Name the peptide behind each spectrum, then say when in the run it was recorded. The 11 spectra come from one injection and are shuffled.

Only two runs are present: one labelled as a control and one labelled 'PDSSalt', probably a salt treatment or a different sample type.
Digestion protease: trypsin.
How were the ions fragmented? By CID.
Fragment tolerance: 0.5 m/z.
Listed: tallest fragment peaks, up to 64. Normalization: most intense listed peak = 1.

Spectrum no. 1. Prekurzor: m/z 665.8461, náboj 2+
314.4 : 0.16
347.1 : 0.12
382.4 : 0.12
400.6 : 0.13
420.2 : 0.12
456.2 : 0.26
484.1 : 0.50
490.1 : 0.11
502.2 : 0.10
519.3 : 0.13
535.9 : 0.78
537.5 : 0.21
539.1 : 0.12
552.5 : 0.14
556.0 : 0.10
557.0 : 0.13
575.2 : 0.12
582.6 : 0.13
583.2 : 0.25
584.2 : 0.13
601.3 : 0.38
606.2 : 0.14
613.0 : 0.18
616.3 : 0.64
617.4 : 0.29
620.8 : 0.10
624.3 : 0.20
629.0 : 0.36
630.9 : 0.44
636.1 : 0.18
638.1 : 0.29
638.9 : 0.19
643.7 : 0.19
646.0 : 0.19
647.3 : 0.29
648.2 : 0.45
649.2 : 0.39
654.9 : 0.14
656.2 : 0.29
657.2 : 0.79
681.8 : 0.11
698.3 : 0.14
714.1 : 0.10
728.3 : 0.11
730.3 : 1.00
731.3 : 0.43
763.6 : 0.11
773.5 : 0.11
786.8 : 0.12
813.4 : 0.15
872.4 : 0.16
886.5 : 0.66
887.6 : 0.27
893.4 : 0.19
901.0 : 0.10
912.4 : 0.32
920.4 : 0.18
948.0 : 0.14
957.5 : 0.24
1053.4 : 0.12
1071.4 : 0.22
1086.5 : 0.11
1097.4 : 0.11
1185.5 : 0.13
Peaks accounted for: 420.2 -> y3 +C[+57.0215]IK, 519.3 -> y4 +V, 616.3 -> y5 +P, 730.3 -> y6 +N, 886.5 -> y8 +GV, 957.5 -> y9 +A, 535.9 -> y10 2+ +L, 502.2 -> b5, 601.3 -> b6 +V, 1071.4 -> b10, 484.1 -> b5-H2O, 583.2 -> b6-H2O, 698.3 -> b7-NH3, 893.4 -> b9-H2O, 1053.4 -> b10-H2O, 657.2 -> precursor-H2O 2+, 584.2 -> b6-H2O isotope, 617.4 -> y5 isotope, 731.3 -> y6 isotope, 887.6 -> y8 isotope
Hits:
#1 EMLAGVNPVC[+57.0215]IK - 0.99
Recorded at 53.5 min

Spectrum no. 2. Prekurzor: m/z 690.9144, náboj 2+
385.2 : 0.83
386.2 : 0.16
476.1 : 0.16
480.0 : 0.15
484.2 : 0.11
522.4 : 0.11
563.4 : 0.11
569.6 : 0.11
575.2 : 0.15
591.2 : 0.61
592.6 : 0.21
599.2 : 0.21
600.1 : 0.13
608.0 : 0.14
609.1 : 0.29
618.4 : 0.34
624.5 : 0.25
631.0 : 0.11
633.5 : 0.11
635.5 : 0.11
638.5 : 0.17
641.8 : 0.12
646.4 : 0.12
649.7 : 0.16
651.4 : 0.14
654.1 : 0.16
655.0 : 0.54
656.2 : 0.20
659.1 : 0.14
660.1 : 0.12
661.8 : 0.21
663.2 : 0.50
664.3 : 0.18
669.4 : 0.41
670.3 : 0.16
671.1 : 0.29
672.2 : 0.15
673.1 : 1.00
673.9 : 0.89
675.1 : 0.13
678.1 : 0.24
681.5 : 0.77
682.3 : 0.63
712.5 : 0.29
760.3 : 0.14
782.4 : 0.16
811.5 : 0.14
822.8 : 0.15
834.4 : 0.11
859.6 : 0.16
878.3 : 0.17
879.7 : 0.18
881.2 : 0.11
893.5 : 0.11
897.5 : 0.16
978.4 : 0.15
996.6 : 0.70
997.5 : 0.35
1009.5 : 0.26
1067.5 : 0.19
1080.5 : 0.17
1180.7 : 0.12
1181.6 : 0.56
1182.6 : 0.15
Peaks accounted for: 484.2 -> y4, 599.2 -> y5 +D, 712.5 -> y6 +L, 811.5 -> y7 +V, 996.6 -> y9 +GQ, 1067.5 -> y10 +A, 1180.7 -> y11 +L, 591.2 -> y11 2+, 669.4 -> b7, 782.4 -> b8 +L, 897.5 -> b9 +D, 651.4 -> b7-H2O, 385.2 -> y3 or b4, 681.5 -> precursor-H2O 2+, 670.3 -> b7 isotope, 997.5 -> y9 isotope
Hits:
#1 SLLAGQVLDVPLR - 0.99
Recorded at 67.4 min

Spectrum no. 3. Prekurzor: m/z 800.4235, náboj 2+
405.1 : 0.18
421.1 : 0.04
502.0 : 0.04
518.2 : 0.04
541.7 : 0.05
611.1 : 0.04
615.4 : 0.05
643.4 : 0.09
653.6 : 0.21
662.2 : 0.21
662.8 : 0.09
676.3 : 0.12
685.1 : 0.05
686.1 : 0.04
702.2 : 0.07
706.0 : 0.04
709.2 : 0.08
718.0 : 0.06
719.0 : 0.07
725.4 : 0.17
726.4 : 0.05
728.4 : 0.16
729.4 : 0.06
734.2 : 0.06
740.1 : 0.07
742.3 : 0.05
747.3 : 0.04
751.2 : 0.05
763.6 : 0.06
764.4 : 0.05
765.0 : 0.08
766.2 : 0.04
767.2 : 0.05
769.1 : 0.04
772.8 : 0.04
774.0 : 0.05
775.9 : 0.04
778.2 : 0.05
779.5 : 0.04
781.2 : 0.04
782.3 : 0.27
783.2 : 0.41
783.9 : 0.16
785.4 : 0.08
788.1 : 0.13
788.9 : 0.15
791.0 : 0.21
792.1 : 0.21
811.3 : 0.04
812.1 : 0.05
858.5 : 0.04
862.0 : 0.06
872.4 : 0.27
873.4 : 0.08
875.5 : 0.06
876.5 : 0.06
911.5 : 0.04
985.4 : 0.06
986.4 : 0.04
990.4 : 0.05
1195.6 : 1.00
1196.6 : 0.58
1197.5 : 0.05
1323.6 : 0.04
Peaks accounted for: 725.4 -> y6, 872.4 -> y7 +F, 985.4 -> y8 +I, 1195.6 -> y10 +PI, 1323.6 -> y11 +Q, 662.8 -> y11 2+, 405.1 -> b3 +YLQ, 615.4 -> b5 +PI, 728.4 -> b6 +I, 875.5 -> b7 +F, 858.5 -> b7-NH3, 726.4 -> y6 isotope, 729.4 -> b6 isotope, 873.4 -> y7 isotope, 986.4 -> y8 isotope, 1196.6 -> y10 isotope
Hits:
#1 YLQPIIFNTYEAK - 0.99
Recorded at 64.1 min

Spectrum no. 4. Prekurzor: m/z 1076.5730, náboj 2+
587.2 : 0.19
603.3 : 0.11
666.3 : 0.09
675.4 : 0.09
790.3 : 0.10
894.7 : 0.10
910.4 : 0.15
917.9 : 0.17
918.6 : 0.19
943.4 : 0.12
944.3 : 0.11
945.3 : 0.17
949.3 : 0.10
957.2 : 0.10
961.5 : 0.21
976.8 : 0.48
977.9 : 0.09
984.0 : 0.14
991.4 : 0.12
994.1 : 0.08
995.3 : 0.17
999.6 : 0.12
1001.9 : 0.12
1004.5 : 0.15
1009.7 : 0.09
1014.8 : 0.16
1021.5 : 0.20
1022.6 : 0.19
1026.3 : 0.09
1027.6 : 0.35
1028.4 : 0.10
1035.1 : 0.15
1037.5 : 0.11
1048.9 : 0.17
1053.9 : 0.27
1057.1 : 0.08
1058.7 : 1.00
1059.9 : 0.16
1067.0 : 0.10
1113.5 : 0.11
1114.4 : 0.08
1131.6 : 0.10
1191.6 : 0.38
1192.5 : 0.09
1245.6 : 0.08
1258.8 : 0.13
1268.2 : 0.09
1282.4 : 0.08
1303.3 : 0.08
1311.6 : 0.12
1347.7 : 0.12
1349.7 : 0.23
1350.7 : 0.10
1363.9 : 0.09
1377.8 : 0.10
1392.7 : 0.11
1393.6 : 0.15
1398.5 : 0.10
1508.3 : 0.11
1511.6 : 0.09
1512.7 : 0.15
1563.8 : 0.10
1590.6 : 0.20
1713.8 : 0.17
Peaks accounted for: 666.3 -> y5, 1021.5 -> y8 +NLQ, 1191.6 -> y10 +GL, 1349.7 -> y12 +SA, 976.8 -> y17 2+, 675.4 -> b6, 961.5 -> b9 +QSA, 1131.6 -> b11 +GL, 1245.6 -> b12 +N, 1713.8 -> b16, 1004.5 -> y8-NH3, 943.4 -> b9-H2O, 1113.5 -> b11-H2O, 1114.4 -> b11-H2O isotope, 1192.5 -> y10 isotope, 1350.7 -> y12 isotope
Hits:
#1 VTPTYLQSAGLNLQQVYTR - 0.99
Recorded at 67.6 min

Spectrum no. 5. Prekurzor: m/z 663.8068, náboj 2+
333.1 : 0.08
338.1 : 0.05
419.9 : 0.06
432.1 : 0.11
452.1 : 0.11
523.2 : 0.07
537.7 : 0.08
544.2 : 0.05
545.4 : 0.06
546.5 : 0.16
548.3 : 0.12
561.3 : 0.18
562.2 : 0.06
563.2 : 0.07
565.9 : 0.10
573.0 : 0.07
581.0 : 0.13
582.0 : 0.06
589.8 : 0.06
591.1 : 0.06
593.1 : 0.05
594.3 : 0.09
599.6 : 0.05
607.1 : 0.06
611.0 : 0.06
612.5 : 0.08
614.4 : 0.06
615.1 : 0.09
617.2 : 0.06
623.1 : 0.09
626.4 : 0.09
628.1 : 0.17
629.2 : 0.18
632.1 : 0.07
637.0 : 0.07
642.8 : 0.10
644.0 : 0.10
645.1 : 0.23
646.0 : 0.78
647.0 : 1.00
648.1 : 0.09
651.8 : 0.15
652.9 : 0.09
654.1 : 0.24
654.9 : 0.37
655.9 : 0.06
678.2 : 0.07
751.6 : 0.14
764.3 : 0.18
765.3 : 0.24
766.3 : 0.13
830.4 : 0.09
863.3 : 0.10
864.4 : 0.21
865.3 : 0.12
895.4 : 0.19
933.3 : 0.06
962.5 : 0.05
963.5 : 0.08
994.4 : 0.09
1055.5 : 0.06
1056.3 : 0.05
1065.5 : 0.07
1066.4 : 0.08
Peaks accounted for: 338.1 -> y2 +YR, 452.1 -> y3 +N, 523.2 -> y4 +A, 594.3 -> y5 +A, 895.4 -> y8 +DDA, 994.4 -> y9 +V, 1065.5 -> y10 +A, 333.1 -> b3 +NFA, 432.1 -> b4 +V, 645.1 -> b6-NH3, 654.9 -> precursor-H2O 2+
Hits:
#1 NFAVDDAAANYR - 0.99
Recorded at 43.7 min

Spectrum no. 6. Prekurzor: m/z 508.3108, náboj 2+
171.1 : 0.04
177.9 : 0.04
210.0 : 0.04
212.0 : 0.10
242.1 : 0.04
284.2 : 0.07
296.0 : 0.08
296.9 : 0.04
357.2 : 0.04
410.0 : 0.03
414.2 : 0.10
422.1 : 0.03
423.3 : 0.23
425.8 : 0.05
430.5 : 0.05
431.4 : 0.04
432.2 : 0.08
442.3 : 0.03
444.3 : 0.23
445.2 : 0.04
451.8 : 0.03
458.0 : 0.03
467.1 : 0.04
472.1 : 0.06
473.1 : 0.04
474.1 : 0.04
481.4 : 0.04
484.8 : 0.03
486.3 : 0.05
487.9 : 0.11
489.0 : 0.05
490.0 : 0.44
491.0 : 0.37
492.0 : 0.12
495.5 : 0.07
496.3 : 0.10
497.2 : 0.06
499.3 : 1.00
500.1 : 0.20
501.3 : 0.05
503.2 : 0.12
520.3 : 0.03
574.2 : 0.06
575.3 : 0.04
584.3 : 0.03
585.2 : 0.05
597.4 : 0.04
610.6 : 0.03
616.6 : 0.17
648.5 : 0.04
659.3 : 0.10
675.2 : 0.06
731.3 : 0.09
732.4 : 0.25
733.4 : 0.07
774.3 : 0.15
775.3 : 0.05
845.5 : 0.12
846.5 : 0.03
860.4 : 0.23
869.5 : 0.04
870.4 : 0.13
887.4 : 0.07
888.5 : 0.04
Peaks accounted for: 432.2 -> y4, 503.2 -> y5 +A, 574.2 -> y6 +A, 675.2 -> y7 +T, 732.4 -> y8 +G, 845.5 -> y9 +L, 423.3 -> y9 2+, 171.1 -> b2 +GL, 284.2 -> b3 +L, 442.3 -> b5 +GT, 584.3 -> b7 +AA, 869.5 -> b10 +TIA, 486.3 -> y5-NH3, 499.3 -> precursor-H2O 2+, 733.4 -> y8 isotope, 846.5 -> y9 isotope
Hits:
#1 GLLGTAATIAK - 0.99
Recorded at 45.6 min

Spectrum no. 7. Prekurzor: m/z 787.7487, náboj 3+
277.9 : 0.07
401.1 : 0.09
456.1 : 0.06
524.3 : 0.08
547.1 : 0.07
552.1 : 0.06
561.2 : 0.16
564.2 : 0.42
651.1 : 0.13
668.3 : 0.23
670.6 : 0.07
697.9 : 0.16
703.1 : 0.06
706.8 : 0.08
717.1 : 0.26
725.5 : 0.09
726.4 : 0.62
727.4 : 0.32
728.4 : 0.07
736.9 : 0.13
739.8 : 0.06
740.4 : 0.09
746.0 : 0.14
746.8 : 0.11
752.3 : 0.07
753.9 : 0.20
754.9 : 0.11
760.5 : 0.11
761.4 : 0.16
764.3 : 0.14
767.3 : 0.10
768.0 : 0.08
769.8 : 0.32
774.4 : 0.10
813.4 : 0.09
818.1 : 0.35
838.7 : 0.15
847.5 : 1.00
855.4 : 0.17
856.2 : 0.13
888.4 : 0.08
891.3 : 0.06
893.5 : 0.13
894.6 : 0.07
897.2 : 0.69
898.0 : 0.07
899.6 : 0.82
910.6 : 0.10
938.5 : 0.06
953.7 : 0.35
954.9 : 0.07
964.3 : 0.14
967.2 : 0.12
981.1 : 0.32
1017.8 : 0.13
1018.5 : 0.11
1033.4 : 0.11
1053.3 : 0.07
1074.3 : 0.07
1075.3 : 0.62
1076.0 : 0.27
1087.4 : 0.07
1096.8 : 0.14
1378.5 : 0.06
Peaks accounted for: 401.1 -> y3 +EPR, 564.2 -> y4 +Y, 855.4 -> y6 +QY, 726.4 -> y11 2+, 847.5 -> y13 2+ +LE, 897.2 -> y14 2+ +V, 953.7 -> y15 2+ +L, 1018.5 -> y16 2+ +E, 1075.3 -> y17 2+ +N, 668.3 -> b6, 910.6 -> b8 +LE, 561.2 -> b10 2+ +PL, 753.9 -> b13 2+ +KEE, 818.1 -> b14 2+ +Q, 899.6 -> b15 2+ +Y, 981.1 -> b16 2+ +Y, 547.1 -> y4-NH3, 893.5 -> b8-NH3, 894.6 -> b8-NH3 isotope
Hits:
#1 VLNELVLEPLKEEQYYEPR - 0.99
Recorded at 67.7 min

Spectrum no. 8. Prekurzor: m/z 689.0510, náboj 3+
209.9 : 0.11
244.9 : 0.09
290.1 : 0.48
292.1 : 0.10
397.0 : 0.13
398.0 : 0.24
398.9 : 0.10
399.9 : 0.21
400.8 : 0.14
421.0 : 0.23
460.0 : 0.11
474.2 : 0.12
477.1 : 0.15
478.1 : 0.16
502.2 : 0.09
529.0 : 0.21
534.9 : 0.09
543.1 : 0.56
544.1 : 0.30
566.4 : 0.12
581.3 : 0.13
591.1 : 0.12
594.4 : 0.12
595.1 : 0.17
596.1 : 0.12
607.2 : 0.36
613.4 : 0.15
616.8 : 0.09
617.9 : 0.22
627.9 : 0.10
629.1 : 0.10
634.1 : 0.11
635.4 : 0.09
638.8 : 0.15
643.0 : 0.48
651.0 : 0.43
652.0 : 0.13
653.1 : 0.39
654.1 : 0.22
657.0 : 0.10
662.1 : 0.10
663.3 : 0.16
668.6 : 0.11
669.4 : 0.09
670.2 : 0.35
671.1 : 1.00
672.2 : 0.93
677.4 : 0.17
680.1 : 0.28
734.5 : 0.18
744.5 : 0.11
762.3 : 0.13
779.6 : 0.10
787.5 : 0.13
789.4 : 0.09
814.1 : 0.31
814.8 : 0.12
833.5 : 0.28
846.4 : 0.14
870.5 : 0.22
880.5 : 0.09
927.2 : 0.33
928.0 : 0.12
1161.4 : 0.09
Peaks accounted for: 543.1 -> y5, 787.5 -> y7 +PF, 1161.4 -> y10 +VDC[+57.0215], 581.3 -> y10 2+, 616.8 -> y11 2+ +A, 814.1 -> y15 2+, 870.5 -> y16 2+ +I, 927.2 -> y17 2+ +L, 635.4 -> b6, 734.5 -> b7 +V, 833.5 -> b8 +V, 502.2 -> b10 2+ +AV
Hits:
#1 IVLIPVVVAVDC[+57.0215]PFPPSDK - 0.99
Recorded at 83.7 min

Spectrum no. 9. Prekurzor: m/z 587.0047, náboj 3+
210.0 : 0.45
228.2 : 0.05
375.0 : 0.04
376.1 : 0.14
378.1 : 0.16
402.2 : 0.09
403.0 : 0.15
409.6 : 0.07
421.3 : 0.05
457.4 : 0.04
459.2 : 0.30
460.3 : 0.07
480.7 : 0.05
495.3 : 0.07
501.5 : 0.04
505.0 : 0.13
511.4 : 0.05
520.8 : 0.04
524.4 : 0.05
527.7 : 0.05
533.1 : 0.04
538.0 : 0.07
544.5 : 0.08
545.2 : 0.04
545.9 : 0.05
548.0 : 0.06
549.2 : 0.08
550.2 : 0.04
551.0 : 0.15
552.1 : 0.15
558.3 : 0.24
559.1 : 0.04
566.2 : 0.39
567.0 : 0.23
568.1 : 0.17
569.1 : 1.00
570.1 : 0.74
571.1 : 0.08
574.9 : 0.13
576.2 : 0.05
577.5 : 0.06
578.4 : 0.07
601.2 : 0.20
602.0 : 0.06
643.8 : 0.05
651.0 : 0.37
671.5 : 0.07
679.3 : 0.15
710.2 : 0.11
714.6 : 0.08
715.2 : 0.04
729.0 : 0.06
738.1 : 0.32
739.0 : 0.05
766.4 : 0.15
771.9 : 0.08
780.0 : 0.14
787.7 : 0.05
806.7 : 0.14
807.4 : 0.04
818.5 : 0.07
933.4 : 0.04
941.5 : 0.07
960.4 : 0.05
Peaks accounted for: 402.2 -> y4, 459.2 -> y5 +G, 558.3 -> y6 +V, 671.5 -> y7 +L, 818.5 -> y8 +F, 933.4 -> y9 +D, 710.2 -> y14 2+, 766.4 -> y15 2+ +I, 228.2 -> b2 +VQ, 941.5 -> b9, 601.2 -> b11 2+ +FL, 651.0 -> b12 2+ +V, 679.3 -> b13 2+ +G, 771.9 -> b15 2+ +AL, 806.7 -> b16 2+ +A, 210.0 -> b2-H2O, 460.3 -> y5 isotope, 559.1 -> y6 isotope
Hits:
#1 VQIPTSSLDFLVGALAK - 0.99
Recorded at 87.0 min

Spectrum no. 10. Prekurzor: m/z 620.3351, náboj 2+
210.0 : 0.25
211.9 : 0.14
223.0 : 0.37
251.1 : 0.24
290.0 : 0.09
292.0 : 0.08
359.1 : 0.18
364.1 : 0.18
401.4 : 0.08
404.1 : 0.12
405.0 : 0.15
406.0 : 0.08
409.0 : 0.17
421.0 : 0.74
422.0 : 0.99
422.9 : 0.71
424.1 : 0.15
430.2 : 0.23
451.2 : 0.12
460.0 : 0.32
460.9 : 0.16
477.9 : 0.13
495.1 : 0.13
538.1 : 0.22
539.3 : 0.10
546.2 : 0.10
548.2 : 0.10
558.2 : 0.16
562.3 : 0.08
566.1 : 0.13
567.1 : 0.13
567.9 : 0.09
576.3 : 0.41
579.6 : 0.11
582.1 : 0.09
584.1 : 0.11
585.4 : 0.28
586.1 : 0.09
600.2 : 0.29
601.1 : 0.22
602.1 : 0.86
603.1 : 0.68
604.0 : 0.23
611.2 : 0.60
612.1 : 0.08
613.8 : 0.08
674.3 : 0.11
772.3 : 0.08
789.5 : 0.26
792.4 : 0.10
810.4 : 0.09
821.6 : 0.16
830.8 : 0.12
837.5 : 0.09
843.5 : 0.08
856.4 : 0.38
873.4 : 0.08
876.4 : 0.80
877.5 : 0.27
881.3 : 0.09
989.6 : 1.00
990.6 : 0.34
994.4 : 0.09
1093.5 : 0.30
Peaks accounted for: 359.1 -> y3 +LVK, 430.2 -> y4 +A, 674.3 -> y6 +ML, 789.5 -> y7 +D, 876.4 -> y8 +S, 989.6 -> y9 +L, 251.1 -> b2 +SY, 364.1 -> b3 +L, 451.2 -> b4 +S, 566.1 -> b5 +D, 810.4 -> b7 +ML, 881.3 -> b8 +A, 994.4 -> b9 +L, 1093.5 -> b10 +V, 772.3 -> y7-NH3, 548.2 -> b5-H2O, 792.4 -> b7-H2O, 223.0 -> a2, 611.2 -> precursor-H2O 2+, 877.5 -> y8 isotope, 990.6 -> y9 isotope
Hits:
#1 SYLSDMLALVK - 0.99
Recorded at 84.1 min

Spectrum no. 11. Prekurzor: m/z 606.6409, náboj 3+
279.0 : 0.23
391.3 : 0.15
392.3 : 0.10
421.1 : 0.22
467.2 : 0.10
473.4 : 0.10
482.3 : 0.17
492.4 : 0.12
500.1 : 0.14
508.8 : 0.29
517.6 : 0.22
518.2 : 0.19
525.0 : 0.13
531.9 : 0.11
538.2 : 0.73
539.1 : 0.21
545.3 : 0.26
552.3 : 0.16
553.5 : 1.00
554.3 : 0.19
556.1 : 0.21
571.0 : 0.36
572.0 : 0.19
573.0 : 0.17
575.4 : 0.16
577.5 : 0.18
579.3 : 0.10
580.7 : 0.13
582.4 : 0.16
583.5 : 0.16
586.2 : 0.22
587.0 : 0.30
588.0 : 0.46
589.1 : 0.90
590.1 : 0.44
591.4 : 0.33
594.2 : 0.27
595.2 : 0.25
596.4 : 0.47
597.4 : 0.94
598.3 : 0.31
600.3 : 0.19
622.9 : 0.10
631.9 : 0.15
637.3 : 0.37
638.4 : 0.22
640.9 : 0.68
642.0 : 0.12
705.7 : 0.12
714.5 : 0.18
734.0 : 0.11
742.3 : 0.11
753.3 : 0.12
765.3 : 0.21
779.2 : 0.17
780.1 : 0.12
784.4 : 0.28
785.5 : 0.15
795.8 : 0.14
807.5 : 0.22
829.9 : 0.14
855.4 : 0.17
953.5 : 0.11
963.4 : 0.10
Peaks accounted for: 391.3 -> y3 +TDR, 538.2 -> y4 +F, 637.3 -> y5 +V, 784.4 -> y6 +F, 855.4 -> y7 +A, 492.4 -> y8 2+ +Q, 518.2 -> b4, 963.4 -> b8, 482.3 -> b8 2+, 591.4 -> b10 2+ +AF, 640.9 -> b11 2+ +V, 714.5 -> b12 2+ +F, 539.1 -> y4 isotope, 785.5 -> y6 isotope
Hits:
#1 FLKEDTTQAFVFTDR - 0.99
Recorded at 55.0 min